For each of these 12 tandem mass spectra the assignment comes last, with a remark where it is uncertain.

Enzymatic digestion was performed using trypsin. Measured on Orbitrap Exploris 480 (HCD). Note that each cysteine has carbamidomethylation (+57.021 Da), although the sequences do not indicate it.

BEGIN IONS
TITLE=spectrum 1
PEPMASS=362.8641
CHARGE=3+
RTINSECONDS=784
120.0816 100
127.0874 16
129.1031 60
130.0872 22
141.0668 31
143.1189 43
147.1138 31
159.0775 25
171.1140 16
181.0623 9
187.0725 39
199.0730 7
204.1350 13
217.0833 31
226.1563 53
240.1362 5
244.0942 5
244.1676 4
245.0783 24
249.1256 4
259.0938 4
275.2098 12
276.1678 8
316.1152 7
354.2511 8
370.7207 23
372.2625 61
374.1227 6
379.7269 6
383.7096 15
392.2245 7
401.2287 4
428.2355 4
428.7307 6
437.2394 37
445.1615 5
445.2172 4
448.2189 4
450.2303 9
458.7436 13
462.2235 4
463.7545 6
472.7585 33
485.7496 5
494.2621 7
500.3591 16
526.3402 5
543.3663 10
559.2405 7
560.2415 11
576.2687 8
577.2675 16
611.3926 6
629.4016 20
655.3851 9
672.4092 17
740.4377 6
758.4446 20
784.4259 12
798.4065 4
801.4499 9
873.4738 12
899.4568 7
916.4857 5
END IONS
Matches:
  (carb)-VADEEKPKK (highly likely, 90%)
Observed mass: 1085.570 Da
Peak annotations: y1-18 129.1031, y1-17 130.0872, y1 147.1138, y2 275.2098, internal-ADE 316.1152, y3-18 354.2511, y6-18^2+ 370.7207, y3 372.2625, internal-DEE 374.1227, y6^2+ 379.7269, y7-18^2+ 428.2355, y7-17^2+ 428.7307, y7^2+ 437.2394, internal-ADEE 445.1615, y8-18^2+ 463.7545, y8^2+ 472.7585, y4 500.3591, y5-18 611.3926, y5 629.4016, y6-18 740.4377, y6 758.4446, y7 873.4738

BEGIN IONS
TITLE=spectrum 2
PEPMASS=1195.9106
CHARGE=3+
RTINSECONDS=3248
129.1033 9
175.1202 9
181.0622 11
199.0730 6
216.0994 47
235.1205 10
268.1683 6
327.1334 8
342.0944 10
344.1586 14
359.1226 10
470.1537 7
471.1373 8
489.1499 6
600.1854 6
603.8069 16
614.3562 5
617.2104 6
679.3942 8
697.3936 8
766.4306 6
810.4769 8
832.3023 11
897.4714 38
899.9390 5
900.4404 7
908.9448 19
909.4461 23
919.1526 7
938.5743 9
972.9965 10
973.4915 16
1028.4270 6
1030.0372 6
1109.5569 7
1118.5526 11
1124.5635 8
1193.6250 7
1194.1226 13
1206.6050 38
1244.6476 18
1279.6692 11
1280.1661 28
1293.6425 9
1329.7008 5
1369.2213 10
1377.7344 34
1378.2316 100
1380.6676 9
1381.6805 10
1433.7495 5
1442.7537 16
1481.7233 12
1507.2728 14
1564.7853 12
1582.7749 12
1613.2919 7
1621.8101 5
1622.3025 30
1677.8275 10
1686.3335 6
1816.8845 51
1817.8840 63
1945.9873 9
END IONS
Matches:
  SQQNDEEPVATSQ(deam)LLKPHTTSSPPDMSPFFLR (less likely, 35%)
Observed mass: 3584.710 Da
Peak annotations: y1 175.1202, b2-17 199.0730, b2 216.0994, internal-PH 235.1205, internal-PVA 268.1683, b3-17 327.1334, b3 344.1586, internal-NDE 359.1226, y10^2+ 603.8069, y5 679.3942, y6 766.4306, y7 897.4714, y16-18^2+ 899.9390, y16-17^2+ 900.4404, y16^2+ 908.9448, y16^2+ isotope 909.4461, y17^2+ 972.9965, y17^2+ isotope 973.4915, y9 1109.5569, y21^2+ 1194.1226, y10 1206.6050, y22^2+ 1244.6476, y23^2+ 1280.1661, y11 1293.6425, y24^2+ 1329.7008, y25-18^2+ 1369.2213, y25^2+ 1378.2316, y12 1380.6676, y12 isotope 1381.6805, y26-18^2+ 1433.7495, y26^2+ 1442.7537, y13 1481.7233, y27^2+ 1507.2728, y28^2+ 1564.7853, y14 1582.7749, y29-17^2+ 1613.2919, y29^2+ 1621.8101, y16 1816.8845, y16 isotope 1817.8840

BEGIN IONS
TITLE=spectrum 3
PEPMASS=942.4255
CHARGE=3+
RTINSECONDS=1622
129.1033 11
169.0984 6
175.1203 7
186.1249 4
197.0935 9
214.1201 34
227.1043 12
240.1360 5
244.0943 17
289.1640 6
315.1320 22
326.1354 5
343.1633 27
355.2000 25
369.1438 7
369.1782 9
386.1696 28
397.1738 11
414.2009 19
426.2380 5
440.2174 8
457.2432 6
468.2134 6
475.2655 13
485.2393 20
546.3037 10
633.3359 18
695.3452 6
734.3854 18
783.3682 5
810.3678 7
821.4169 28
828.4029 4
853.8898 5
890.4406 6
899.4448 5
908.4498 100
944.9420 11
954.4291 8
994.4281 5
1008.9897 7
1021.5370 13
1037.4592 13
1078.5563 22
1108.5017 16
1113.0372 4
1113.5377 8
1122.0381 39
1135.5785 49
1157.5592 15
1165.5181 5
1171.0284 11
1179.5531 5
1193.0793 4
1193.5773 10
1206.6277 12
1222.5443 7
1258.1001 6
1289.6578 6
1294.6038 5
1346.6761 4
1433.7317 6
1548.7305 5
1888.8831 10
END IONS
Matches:
  VNEAAPEKPQDDSGT(ph)AGGISSTSASVNR (about even, 60%)
  VNEAAPEKPQDDS(ph)GTAGGISSTSASVNR (less likely, 35%)
Too few site-determining ions to place the modification firmly.
Observed mass: 2824.255 Da
Peak annotations (best match): internal-AP 169.0984, y1 175.1203, a2 186.1249, b2-17 197.0935, b2 214.1201, internal-PE 227.1043, internal-AAP 240.1360, internal-NE 244.0943, y2 289.1640, internal-NEA 315.1320, b3-17 326.1354, b3 343.1633, internal-PEK 355.2000, internal-EAAP 369.1782, internal-NEAA 386.1696, b4-17 397.1738, b4 414.2009, internal-APEK 426.2380, a5 457.2432, b5-17 468.2134, y4 475.2655, b5 485.2393, y5 546.3037, y6 633.3359, internal-PEKPQD 695.3452, y7 734.3854, y8 821.4169, b18-98^2+ 853.8898, y9-18 890.4406, y9 908.4498, y20-98^2+ 944.9420, b20-17^2+ 994.4281, y21-98^2+ 1008.9897, y10 1021.5370, y11 1078.5563, y23-98^2+ 1122.0381, y12 1135.5785, y24-98^2+ 1157.5592, y23^2+ 1171.0284, y25-98^2+ 1193.0793, y25-98^2+ isotope 1193.5773, y14-98 1289.6578, b12 1294.6038, y15-98 1346.6761, y17-98 1548.7305, y20-98 1888.8831

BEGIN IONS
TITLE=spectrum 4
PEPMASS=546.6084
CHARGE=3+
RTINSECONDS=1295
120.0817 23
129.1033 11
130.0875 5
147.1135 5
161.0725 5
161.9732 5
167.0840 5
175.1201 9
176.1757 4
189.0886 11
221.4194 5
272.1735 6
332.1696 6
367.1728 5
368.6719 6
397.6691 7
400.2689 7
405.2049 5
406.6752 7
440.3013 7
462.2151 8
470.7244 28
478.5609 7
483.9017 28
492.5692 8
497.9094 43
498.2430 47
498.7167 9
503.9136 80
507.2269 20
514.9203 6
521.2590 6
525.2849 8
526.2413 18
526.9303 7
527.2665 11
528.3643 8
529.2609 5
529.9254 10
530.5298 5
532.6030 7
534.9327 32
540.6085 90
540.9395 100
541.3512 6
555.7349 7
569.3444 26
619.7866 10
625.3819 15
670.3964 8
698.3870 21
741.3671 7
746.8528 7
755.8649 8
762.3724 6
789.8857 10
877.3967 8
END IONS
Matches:
  RVALEEMENKPRK + a calcium ion in place of two protons (+37.947 Da) (site open) (highly likely, 90%)
Observed mass: 1636.803 Da
Peak annotations: b2-17^2+ 120.0817, y1-18 129.1033, y1-17 130.0875, y1 147.1135, y3 400.2689, y6^2+ 405.2049, b4 440.3013, y7-17^2+ 462.2151, y7^2+ 470.7244, b8^2+ 498.7167, y8-18^2+ 526.2413, y4 528.3643, prec-18^3+ 540.6085, prec-17^3+ 540.9395, a5 541.3512, b9^2+ 555.7349, b5 569.3444, b10^2+ 619.7866, y5-17 625.3819, a6 670.3964, b6 698.3870, y12^2+ 741.3671

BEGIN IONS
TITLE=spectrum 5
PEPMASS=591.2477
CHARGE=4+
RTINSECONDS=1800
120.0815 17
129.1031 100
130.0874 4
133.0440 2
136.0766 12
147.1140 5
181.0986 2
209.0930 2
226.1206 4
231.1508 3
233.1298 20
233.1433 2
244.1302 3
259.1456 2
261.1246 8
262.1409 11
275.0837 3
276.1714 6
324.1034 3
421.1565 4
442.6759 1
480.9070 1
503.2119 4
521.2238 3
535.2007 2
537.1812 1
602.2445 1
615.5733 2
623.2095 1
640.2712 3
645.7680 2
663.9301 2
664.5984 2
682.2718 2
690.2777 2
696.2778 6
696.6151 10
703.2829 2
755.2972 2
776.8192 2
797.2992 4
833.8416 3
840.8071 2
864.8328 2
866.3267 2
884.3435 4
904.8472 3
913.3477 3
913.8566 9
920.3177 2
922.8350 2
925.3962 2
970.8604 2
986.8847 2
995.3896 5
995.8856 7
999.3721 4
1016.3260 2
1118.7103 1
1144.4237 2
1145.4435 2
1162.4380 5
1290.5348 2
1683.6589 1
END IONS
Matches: not identified
Observed mass: 2360.962 Da

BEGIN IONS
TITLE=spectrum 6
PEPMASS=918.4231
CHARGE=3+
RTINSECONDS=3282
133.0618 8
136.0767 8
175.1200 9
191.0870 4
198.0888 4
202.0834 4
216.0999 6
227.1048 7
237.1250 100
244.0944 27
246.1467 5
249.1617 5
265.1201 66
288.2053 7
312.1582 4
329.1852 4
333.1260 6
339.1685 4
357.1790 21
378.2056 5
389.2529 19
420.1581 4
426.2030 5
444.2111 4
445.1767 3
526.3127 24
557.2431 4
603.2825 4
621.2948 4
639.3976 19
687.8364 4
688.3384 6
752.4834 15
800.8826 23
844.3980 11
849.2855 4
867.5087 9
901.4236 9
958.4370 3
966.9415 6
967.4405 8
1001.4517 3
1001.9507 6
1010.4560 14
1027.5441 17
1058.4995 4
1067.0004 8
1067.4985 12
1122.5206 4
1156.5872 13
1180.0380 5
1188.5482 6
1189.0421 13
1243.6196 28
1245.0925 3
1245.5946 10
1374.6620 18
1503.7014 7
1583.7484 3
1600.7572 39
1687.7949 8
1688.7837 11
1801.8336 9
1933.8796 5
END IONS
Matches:
  TYIN(deam)QLSMNSPEMSECDILHTLR (more likely than not, 75%)
  TYINQ(deam)LSMNSPEMSECDILHTLR (less likely, 20%)
Too few site-determining ions to place the modification firmly.
Observed mass: 2752.247 Da
Peak annotations (best match): immonium Y 136.0767, y1 175.1200, internal-NS 202.0834, internal-N(deam)Q-28 216.0999, internal-PE 227.1048, a2 237.1250, internal-N(deam)Q 244.0944, b2 265.1201, y2 288.2053, internal-QLS 329.1852, internal-SMN 333.1260, internal-IN(deam)Q 357.1790, b3 378.2056, y3 389.2529, internal-SMNS 420.1581, internal-N(deam)QLS 444.2111, internal-SPEM 445.1767, y4 526.3127, b5-18 603.2825, b5 621.2948, y5 639.3976, y11^2+ 687.8364, y11^2+ isotope 688.3384, y6 752.4834, y13^2+ 800.8826, y14^2+ 844.3980, y7 867.5087, y15^2+ 901.4236, y16-17^2+ 958.4370, y16^2+ 966.9415, y16^2+ isotope 967.4405, y17-18^2+ 1001.4517, y17-17^2+ 1001.9507, y17^2+ 1010.4560, y8 1027.5441, y18^2+ 1067.0004, y18^2+ isotope 1067.4985, y19-17^2+ 1122.5206, y9 1156.5872, y20-17^2+ 1180.0380, y20^2+ 1188.5482, y20^2+ isotope 1189.0421, y10 1243.6196, y21^2+ 1245.0925, y11 1374.6620, y12 1503.7014, y13 1600.7572, y14 1687.7949, y15 1801.8336

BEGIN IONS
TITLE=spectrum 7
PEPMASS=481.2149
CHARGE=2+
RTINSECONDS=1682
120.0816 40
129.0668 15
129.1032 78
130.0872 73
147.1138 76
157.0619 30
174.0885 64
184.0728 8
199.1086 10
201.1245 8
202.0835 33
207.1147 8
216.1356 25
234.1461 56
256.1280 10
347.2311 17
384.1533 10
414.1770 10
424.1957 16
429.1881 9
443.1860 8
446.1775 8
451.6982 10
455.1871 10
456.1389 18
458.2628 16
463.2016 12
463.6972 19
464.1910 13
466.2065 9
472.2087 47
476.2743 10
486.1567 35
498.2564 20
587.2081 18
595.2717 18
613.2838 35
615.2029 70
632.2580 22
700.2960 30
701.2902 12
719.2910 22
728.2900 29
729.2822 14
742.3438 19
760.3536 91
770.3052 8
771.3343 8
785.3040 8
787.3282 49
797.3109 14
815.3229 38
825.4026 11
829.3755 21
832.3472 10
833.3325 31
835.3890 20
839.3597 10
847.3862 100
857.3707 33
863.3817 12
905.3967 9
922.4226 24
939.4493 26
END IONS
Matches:
  NSFDELSK and a sodium ion in place of a proton (+21.982 Da), position not fixed by the fragments (highly likely, 90%)
Observed mass: 960.415 Da
Peak annotations: immonium F 120.0816, y1-18 129.1032, y1-17 130.0872, y1 147.1138, a2 174.0885, b2-18 184.0728, internal-LS 201.1245, b2 202.0835, y2-18 216.1356, y2 234.1461, y3 347.2311, y7^2+ 424.1957, y4-18 458.2628, prec-18^2+ 472.2087, y4 476.2743, a5 587.2081, y5-18 595.2717, y5 613.2838, b5 615.2029, a6 700.2960, b6 728.2900, y6-18 742.3438, y6 760.3536, a7 787.3282, b7-18 797.3109, b7 815.3229, y7-18 829.3755, y7 847.3862

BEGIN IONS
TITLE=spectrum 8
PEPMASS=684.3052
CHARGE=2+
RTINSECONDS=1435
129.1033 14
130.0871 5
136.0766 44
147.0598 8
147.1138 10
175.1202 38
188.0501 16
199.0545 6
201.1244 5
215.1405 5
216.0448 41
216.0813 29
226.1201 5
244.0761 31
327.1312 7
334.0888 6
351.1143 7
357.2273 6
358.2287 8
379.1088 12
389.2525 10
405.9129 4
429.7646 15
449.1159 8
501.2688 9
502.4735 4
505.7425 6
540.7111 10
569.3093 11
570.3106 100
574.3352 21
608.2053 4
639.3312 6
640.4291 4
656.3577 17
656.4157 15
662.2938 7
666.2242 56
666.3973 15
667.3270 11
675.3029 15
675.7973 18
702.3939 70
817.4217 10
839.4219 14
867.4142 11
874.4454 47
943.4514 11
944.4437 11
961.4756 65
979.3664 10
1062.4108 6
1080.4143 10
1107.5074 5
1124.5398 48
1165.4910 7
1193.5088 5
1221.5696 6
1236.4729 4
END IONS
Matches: no reliable match
Observed mass: 1366.596 Da

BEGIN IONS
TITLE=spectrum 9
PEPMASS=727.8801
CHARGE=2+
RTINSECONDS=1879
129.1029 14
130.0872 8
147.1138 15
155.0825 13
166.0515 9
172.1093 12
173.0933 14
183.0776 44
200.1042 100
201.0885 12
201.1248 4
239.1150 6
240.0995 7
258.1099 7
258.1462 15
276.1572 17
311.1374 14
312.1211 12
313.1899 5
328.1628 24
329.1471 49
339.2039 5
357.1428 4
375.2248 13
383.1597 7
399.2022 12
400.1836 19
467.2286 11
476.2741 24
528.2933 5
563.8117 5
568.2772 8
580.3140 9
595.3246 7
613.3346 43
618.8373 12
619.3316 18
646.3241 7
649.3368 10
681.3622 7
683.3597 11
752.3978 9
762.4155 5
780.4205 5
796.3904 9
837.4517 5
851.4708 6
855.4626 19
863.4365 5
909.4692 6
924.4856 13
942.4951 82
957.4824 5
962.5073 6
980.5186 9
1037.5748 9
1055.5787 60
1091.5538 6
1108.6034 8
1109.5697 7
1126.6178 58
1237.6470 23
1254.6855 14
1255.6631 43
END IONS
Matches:
  AQQ(deam)ALSELHTVEK (almost certain, 98%)
Observed mass: 1453.746 Da
Peak annotations: y1-18 129.1029, y1-17 130.0872, y1 147.1138, a2 172.1093, internal-Q(deam)A-28 173.0933, b2-17 183.0776, b2 200.1042, internal-Q(deam)A 201.0885, internal-LS 201.1248, internal-HT 239.1150, internal-QQ(deam) 258.1099, y2-18 258.1462, y2 276.1572, b3-18 311.1374, b3-17 312.1211, b3 329.1471, y3 375.2248, b4-17 383.1597, b4 400.1836, internal-SELH 467.2286, y4 476.2741, y9^2+ 528.2933, y10^2+ 563.8117, y5-18 595.3246, y5 613.3346, y11-18^2+ 619.3316, y12-18^2+ 683.3597, y7-18 837.4517, y7 855.4626, y8-18 924.4856, y8 942.4951, y9-18 1037.5748, y9 1055.5787, y10-18 1108.6034, y10 1126.6178, y11-18 1237.6470, y11 1255.6631

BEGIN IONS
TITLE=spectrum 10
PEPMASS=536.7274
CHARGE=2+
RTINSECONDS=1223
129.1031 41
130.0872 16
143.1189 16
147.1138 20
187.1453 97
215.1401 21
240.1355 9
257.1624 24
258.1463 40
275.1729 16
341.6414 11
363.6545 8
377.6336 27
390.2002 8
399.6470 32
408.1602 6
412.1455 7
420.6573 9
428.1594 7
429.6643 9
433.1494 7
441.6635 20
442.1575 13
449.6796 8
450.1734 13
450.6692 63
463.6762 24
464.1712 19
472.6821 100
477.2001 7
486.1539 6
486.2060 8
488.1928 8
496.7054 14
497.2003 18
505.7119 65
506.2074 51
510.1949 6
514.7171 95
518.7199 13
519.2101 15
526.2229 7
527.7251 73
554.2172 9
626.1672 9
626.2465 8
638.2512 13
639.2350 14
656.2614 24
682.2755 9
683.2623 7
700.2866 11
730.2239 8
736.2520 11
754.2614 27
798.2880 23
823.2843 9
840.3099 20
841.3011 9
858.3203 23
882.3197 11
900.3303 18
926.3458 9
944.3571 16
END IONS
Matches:
  TLSDVEDQK and a calcium ion in place of two protons (+37.947 Da), position not fixed by the fragments (highly likely, 90%)
Observed mass: 1071.440 Da
Peak annotations: y1-18 129.1031, y1-17 130.0872, y1 147.1138, a2 187.1453, b2 215.1401, y2-18 257.1624, y2-17 258.1463, y2 275.1729, y6-17^2+ 377.6336, y3 390.2002, y7-18^2+ 420.6573, y7^2+ 429.6643, y8-18^2+ 477.2001, y8^2+ 486.2060, prec-18^2+ 527.7251, y5-18 638.2512, y5-17 639.2350, y5 656.2614, b6 683.2623, y6-17 754.2614, b7 798.2880, y7-18 840.3099, y7-17 841.3011, y7 858.3203, b8 926.3458

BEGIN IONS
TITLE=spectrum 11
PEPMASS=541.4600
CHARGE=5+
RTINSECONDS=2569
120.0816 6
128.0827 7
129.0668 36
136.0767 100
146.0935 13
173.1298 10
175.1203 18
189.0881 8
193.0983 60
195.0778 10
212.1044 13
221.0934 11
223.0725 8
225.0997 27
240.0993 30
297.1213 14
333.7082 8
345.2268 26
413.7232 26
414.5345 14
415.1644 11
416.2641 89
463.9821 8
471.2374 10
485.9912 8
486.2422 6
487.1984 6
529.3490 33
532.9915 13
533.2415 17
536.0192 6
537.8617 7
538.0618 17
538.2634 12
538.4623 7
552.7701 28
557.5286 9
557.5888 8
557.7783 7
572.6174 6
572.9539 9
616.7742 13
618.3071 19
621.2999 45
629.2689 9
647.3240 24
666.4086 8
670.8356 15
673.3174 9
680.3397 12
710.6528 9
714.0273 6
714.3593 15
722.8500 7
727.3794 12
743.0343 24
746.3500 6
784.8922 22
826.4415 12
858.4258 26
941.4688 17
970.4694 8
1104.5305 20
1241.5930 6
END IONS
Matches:
  QQGYSTVSHFN(deam)IVHYDCHLAAVR (almost certain, 99%)
Observed mass: 2702.264 Da
Peak annotations: immonium F 120.0816, immonium Y 136.0767, y1 175.1203, internal-ST 189.0881, internal-GY-28 193.0983, internal-GY 221.0934, internal-SH 225.0997, b2-17 240.0993, b3-17 297.1213, y6^2+ 333.7082, y3 345.2268, y7^2+ 413.7232, y10^3+ 414.5345, y4 416.2641, y8^2+ 471.2374, internal-SHFN(deam) 487.1984, y5 529.3490, prec-18^5+ 537.8617, prec-17^5+ 538.0618, prec-17^5+ isotope 538.2634, prec-17^5+ 2nd isotope 538.4623, y9^2+ 552.7701, y14^3+ 572.6174, y14^3+ isotope 572.9539, b11-18^2+ 616.7742, y15^3+ 618.3071, y10^2+ 621.2999, y6 666.4086, y11^2+ 670.8356, b12-18^2+ 673.3174, y17^3+ 680.3397, y18^3+ 714.0273, y18^3+ isotope 714.3593, b13-18^2+ 722.8500, y12^2+ 727.3794, y19^3+ 743.0343, b7-18 746.3500, y13^2+ 784.8922, y7 826.4415, y14^2+ 858.4258, y8 941.4688, y16^2+ 970.4694, y9 1104.5305, y10 1241.5930

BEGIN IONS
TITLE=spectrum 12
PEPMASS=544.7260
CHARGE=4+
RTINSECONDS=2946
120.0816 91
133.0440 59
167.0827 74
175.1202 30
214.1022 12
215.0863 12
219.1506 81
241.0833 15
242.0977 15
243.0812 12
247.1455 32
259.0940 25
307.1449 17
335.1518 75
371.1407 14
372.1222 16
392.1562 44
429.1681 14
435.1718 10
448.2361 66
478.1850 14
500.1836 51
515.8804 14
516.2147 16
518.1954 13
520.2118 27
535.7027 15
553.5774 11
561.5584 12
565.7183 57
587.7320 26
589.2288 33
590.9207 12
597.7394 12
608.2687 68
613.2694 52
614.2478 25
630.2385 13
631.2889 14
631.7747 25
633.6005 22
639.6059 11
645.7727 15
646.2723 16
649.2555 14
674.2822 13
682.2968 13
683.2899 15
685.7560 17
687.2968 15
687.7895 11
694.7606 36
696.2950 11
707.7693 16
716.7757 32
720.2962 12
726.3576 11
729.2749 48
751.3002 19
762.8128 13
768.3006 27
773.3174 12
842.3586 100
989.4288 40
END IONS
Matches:
  QMEELIEEPGLTCCICR plus a calcium ion in place of two protons (+37.947 Da), site not determined (highly likely, 90%)
Observed mass: 2174.875 Da
Peak annotations: immonium C(cam) 133.0440, y1 175.1202, b2-18 242.0977, b2-17 243.0812, y2 335.1518, b3-18 371.1407, b3-17 372.1222, y3 448.2361, b4-18 500.1836, b4 518.1954, y4 608.2687, b5-18 613.2694, b5-17 614.2478, y11-18^2+ 707.7693, y11^2+ 716.7757, b6-18 726.3576, y5 768.3006, y12^2+ 773.3174